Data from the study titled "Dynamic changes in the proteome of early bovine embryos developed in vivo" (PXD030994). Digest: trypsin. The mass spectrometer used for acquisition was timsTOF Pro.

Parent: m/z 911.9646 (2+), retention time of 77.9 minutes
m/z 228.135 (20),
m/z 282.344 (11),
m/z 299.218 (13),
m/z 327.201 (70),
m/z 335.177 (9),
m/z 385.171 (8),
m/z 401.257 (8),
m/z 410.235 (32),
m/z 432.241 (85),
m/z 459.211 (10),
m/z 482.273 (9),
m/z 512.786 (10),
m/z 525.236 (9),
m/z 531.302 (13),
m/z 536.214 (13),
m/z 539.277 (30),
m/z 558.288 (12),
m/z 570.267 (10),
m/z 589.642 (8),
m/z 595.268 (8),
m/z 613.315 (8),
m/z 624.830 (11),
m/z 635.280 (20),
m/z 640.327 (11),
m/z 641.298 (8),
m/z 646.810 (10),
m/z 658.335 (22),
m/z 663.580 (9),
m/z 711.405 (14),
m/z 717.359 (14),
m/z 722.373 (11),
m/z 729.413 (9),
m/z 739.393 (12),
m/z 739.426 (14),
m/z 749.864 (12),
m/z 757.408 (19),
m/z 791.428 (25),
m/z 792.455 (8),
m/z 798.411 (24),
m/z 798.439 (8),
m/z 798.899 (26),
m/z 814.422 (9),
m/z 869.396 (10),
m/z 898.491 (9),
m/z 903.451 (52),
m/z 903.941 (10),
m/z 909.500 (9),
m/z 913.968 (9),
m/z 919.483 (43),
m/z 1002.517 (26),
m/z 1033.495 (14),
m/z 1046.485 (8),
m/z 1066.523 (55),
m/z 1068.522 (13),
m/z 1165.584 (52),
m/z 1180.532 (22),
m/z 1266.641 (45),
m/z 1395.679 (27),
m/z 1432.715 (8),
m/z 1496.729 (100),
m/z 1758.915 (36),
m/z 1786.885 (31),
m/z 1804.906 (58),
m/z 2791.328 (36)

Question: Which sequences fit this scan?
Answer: NLVTETVM(+15.99)QM(+15.99)LVDVAK
ID confidence: 99%

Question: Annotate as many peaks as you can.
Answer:
* 228.135 = b2
* 327.201 = b3
* 410.235 = b4-H2O
* 432.241 = y4
* 539.277 = b5-H2O
* 624.830 = y11-H2O^2
* 640.327 = b6-H2O
* 658.335 = b6
* 729.413 = a7
* 739.393 = b7-H2O
* 757.408 = b7
* 791.428 = y7
* 798.411 = y14^2
* 903.451 = p-NH3^2
* 919.483 = y8
* 1066.523 = y9
* 1165.584 = y10
* 1266.641 = y11
* 1395.679 = y12
* 1496.729 = y13

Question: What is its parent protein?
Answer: Glucose-6-phosphate isomerase (GPI, Q3ZBD7), residues 58 to 73.